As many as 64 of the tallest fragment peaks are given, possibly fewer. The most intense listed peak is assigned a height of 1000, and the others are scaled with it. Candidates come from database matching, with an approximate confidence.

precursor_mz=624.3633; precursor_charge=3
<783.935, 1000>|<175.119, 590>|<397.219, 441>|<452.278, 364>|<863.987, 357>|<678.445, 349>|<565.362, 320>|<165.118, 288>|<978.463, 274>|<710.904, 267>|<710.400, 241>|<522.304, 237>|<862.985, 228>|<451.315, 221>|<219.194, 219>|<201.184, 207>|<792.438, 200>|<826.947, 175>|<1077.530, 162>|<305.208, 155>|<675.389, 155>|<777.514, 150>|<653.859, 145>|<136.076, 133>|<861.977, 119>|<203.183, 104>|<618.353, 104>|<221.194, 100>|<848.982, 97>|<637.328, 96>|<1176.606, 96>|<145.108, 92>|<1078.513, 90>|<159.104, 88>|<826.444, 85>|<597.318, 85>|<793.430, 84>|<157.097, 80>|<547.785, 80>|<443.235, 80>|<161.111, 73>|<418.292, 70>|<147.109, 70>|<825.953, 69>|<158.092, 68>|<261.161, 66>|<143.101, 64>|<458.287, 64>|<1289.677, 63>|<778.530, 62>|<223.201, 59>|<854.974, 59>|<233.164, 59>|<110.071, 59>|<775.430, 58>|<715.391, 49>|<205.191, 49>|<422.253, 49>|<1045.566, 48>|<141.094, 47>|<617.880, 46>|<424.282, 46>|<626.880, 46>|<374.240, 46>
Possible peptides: {"(itraq8)-FILVVSDRDAYLR": "99%"}
Modifications: an iTRAQ 8-plex tag on the N-terminus; Molecular formula: C79[13C]7H139N22[15N]O23; Monoisotopic mass: 1870.0619 Da; Error: +3.3 ppm; Explained intensity: 61%; Observed mass: 1870.068 Da
Explained peaks:
<783.935, 1000> [b11-NH3++]|<175.119, 590> [y1]|<397.219, 441> [y6++]|<452.278, 364> [b1]|<863.987, 357> [?]|<678.445, 349> [b3]|<565.362, 320> [b2]|<165.118, 288> [?]|<978.463, 274> [y8-NH3]|<710.904, 267> [b10++]|<710.400, 241> [y12++]|<522.304, 237> [y4]|<862.985, 228> [?]|<451.315, 221> [?]|<219.194, 219> [?]|<201.184, 207> [?]|<792.438, 200> [b11++]|<826.947, 175> [?]|<1077.530, 162> [y9-NH3]|<305.208, 155> [?]|<675.389, 155> [b9++]|<777.514, 150> [b4]|<653.859, 145> [y11++]|<136.076, 133> [Y immonium]|<861.977, 119> [?]|<203.183, 104> [?]|<618.353, 104> [p-H2O+++]|<221.194, 100> [?]|<848.982, 97> [b12++]|<637.328, 96> [y5]|<1176.606, 96> [y10-NH3]|<145.108, 92> [?]|<1078.513, 90> [?]|<159.104, 88> [?]|<826.444, 85> [?]|<597.318, 85> [y10++]|<793.430, 84> [y6]|<157.097, 80> [?]|<547.785, 80> [y9++]|<443.235, 80> [?]|<161.111, 73> [?]|<418.292, 70> [?]|<147.109, 70> [?]|<825.953, 69> [?]|<158.092, 68> [y1-NH3]|<261.161, 66> [?]|<143.101, 64> [?]|<458.287, 64> [?]|<1289.677, 63> [y11-NH3]|<778.530, 62> [?]|<223.201, 59> [?]|<854.974, 59> [?]|<233.164, 59> [?]|<110.071, 59> [?]|<775.430, 58> [y6-H2O]|<715.391, 49> [?]|<205.191, 49> [?]|<422.253, 49> [?]|<1045.566, 48> [?]|<141.094, 47> [?]|<617.880, 46> [b8++]|<424.282, 46> [a1]|<626.880, 46> [?]|<374.240, 46> [?]

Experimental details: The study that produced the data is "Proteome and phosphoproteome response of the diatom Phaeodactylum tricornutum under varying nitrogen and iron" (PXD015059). Source organism: Phaeodactylum tricornutum. Trypsin digestion, iTRAQ 8-plex labelling, fractionation, IMAC phosphopeptide enrichment for phospho runs, LC-MS/MS on LTQ Orbitrap Velos or Velos Pro. Sample conditions: material: cells. Digest: trypsin. Acquisition instrument: LTQ Orbitrap Velos.